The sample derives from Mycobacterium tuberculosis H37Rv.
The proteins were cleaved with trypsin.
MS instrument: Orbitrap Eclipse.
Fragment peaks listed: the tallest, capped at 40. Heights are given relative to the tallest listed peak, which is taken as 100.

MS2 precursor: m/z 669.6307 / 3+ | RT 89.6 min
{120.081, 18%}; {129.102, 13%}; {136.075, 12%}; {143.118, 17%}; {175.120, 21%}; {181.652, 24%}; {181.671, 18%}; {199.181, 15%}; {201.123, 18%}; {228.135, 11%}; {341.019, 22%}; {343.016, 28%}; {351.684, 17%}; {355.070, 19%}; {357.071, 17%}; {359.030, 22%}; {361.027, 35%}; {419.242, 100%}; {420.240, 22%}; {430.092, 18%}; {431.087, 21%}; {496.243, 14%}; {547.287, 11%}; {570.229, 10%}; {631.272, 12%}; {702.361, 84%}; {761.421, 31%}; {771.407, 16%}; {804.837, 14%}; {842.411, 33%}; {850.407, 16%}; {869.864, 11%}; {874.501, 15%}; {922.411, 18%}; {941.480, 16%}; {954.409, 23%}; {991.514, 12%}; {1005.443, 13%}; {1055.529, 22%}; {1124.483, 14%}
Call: VGLEM[+15.9949]EAHC[+57.0215]FDPADPFR (fairly confident)
Modified residues: oxidation on M5 and carbamidomethylation on C9 | Chemical formula: C87H127N23O28S2 | Mass error: +2.0 ppm | Matched intensity: 38% | Measured neutral mass: 2005.870 Da | Order not fixed by the main ion series: G2-E4, M5-A7, C9-D11, P12-D14, P15-F16
Annotation:
120.081  Imm-F
129.102  a2
175.120  y1
351.684  y6(2+)
419.242  y3
631.272  y10(2+)
702.361  y6
804.837  y13(2+)
922.411  y16-CH4SO(2+)
954.409  y16(2+)
1124.483  y9
Another precursor seems to contribute: GLINVAQFTM[+15.9949]TK (2+), giving y4 496.243, y7 842.411, y8 941.480, y9 1055.529